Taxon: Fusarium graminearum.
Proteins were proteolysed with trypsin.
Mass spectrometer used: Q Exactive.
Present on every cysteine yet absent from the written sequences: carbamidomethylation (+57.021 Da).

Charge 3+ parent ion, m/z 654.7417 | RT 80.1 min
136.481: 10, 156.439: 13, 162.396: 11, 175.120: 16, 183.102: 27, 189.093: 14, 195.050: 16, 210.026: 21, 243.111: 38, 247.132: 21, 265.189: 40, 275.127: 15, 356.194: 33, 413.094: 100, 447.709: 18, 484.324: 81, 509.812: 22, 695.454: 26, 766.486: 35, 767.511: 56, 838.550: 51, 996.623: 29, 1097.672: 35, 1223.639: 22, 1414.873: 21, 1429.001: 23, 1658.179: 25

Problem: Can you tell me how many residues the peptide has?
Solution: The peptide has 19 residues.

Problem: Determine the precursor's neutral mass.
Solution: In daltons, 1961.203, from (m/z − 1.00728) × 3.

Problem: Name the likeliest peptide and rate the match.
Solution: NQLILIAVTSAALGIPVLR
Confidence: secure, 99%
Alternatives: -

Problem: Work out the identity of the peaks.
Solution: 484.32 [y4], 767.51 [y7], 838.55 [y8], 243.11 [b2], 766.49 [b7], 1097.67 [y11], 356.19 [b3], 996.62 [y10], 695.45 [b6], 175.12 [y1]

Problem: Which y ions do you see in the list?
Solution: y1, y4, y7, y8, y10 and y11.

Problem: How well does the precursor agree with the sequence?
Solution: Theory gives m/z 654.7419; the error is then -0.2 ppm.

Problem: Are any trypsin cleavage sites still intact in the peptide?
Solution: It has none.

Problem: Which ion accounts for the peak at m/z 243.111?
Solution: The peak at m/z 243.111 comes from b2, that is, the first 2 residues (NQ), charge 1+.